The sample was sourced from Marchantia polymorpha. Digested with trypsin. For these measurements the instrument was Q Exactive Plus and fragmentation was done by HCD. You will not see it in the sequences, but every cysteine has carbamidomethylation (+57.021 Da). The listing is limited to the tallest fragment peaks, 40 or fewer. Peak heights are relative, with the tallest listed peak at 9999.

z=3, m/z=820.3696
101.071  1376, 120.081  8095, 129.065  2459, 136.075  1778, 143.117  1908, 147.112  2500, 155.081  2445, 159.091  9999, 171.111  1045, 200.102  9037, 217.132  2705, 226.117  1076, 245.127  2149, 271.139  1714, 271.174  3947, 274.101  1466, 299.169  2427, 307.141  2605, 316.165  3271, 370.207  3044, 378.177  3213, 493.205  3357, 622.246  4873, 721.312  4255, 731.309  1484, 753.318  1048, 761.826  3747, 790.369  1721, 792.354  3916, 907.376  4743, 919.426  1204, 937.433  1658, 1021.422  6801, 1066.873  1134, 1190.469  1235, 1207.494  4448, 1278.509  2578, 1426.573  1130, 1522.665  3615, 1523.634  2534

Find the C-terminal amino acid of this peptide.
The residue is lysine (K).

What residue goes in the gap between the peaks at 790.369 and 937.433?
Measured gap 147.064 versus residue mass 147.068: a match to phenylalanine (F).

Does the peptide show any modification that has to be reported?
Negative.

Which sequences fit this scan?
GAAVASDAFFPFAWNDAVEDACK
Confidence: very strong
Lower-ranked matches: none close

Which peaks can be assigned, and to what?
101.071: a2; 120.081: F immonium; 129.065: b2; 143.117: AV-CO internal; 147.112: y1; 159.091: W immonium; 171.111: AV internal; 200.102: b3; 217.132: FP-CO internal; 245.127: FP internal; 271.174: a4; 274.101: ASD internal; 299.169: b4; 307.141: y2; 316.165: PFA internal; 370.207: b5; 378.177: y3; 493.205: y4; 622.246: y5; 721.312: y6; 731.309: PFAWND internal; 753.318: y13-NH3^2+; 761.826: y13^2+; 790.369: b9; 792.354: y7; 907.376: y8; 919.426: b10-H2O; 937.433: b10; 1021.422: y9; 1190.469: y10-NH3; 1207.494: y10; 1522.665: y13

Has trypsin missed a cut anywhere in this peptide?
Count: 0.

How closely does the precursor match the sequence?
Referenced to the computed m/z of 820.3706, the error is -1.2 ppm.